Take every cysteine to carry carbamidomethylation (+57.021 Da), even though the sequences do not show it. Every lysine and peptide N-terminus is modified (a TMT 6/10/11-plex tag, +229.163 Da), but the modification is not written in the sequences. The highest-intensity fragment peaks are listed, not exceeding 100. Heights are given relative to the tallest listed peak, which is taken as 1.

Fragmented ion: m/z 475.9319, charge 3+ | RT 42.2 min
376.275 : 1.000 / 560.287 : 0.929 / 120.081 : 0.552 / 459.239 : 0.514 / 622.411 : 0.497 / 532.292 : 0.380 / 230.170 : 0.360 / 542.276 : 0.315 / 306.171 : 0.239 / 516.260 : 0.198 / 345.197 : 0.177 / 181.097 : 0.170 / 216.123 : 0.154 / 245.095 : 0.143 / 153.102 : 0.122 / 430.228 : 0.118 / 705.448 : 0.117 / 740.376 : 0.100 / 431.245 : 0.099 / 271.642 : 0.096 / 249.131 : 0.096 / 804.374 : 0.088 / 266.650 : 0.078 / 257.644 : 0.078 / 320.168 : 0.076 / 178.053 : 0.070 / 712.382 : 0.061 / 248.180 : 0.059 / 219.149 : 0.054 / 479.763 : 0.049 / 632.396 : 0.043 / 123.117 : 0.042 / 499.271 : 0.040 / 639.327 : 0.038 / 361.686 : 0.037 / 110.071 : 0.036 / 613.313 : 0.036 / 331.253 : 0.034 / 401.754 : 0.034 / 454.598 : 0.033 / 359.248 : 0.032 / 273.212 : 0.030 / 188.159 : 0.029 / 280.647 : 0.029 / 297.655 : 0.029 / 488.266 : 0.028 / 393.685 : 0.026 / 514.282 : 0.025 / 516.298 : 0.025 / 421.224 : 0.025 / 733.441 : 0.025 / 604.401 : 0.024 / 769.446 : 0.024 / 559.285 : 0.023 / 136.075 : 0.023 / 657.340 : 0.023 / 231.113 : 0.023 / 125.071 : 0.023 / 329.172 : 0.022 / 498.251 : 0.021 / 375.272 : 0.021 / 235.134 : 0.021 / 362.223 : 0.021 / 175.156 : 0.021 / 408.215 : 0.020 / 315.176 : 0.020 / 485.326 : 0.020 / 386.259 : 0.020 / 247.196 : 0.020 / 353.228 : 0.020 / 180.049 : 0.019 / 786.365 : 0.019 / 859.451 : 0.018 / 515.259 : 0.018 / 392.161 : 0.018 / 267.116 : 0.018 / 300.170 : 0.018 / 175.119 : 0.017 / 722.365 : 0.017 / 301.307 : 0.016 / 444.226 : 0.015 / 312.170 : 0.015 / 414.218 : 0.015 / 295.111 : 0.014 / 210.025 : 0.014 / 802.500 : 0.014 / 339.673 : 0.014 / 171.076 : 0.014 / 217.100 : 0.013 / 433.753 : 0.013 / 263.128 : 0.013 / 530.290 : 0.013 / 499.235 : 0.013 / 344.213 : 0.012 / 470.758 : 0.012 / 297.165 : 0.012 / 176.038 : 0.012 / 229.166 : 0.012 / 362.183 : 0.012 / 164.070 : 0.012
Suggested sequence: DNTPM(ox)FVK
Match confidence: secure, 99%
Mods: oxidation on M5
Calculated monoisotopic mass: 1424.7739 Da
Intensity explained: 66%
Backbone bonds with an ion: 6 of 7
Order not shown by the fragments: F6-V7
Annotated peaks:
Imm-F 120.081
internal PM(ox)-CO 217.100
tag ion 230.170
internal PM(ox) 245.095
internal M(ox)F-CO 267.116
internal M(ox)F 295.111
b(1) 345.197
y(1)-NH3 359.248
y(1) 376.275
internal PM(ox)F 392.161
y(5)-CH4SO 2+ 401.754
a(2) 431.245
y(5) 2+ 433.753
prec-CH4SO 3+ 454.598
b(2) 459.239
a(3) 532.292
b(3)-H2O 542.276
b(3) 560.287
y(3)-H2O 604.401
y(3) 622.411
b(4)-H2O 639.327
b(4) 657.340
y(4)-CH4SO 705.448
b(5)-CH4SO 740.376
y(4) 769.446
b(5)-H2O 786.365
y(5)-CH4SO 802.500
b(5) 804.374

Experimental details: Digestion: trypsin.